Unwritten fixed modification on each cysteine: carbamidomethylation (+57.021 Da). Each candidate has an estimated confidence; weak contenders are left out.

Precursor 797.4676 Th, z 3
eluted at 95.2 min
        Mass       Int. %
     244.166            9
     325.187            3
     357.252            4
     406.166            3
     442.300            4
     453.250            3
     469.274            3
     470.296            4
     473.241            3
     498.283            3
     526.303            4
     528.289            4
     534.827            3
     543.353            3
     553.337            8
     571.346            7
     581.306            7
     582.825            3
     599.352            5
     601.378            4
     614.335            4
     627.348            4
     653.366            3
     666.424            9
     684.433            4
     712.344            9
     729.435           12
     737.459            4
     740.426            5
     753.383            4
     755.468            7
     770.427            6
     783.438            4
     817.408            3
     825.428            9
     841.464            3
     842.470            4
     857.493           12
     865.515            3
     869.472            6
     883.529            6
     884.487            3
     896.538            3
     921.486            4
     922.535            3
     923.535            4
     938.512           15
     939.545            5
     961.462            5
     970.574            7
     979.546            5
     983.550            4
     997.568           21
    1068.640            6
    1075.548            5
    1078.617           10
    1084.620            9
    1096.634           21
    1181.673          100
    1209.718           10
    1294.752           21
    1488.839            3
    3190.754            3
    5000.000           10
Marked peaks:
244.166: y(2) +PK
357.252: y(3) +L
601.378: y(5) +ML
729.435: y(6) +Q
857.493: y(7) +Q
970.574: y(8) +I
1084.620: y(9) +N
1181.673: y(10) +P
1294.752: y(11) +L
470.296: b(5)
571.346: b(6) +T
684.433: b(7) +I
755.468: b(8) +A
883.529: b(9) +Q
997.568: b(11) +GG
1096.634: b(12) +V
1209.718: b(13) +L
582.825: y(10)-NH3++
553.337: b(6)-H2O
666.424: b(7)-H2O
737.459: b(8)-H2O
865.515: b(9)-H2O
922.535: b(10)-H2O
923.535: b(10)-NH3
979.546: b(11)-H2O
1078.617: b(12)-H2O
442.300: a(5)
543.353: a(6)
1068.640: a(12)
325.187: internal LPN
453.250: internal PNIQ
581.306: internal PNIQQ
712.344: internal PNIQQM
Ranked matches:
  LLSGVTIAQGGVLPNIQQMLLPK, probability 99%
Modified residues: none; Chemical formula: C108H188N28O30S; Theoretical neutral mass: 2389.3767 Da; Share of listed intensity explained: 70%; Bonds covered: 15 of 22; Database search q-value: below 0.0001; Source protein: Histone H2A (H2Abd2, B5LNG1)

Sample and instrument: Species of origin: Adineta vaga. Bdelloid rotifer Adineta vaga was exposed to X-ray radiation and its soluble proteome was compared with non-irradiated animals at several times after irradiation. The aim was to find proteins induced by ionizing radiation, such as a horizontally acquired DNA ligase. Recorded for this sample: material: whole animal soluble protein extract. Enzymatic digestion was performed using trypsin. The instrument used was timsTOF Pro.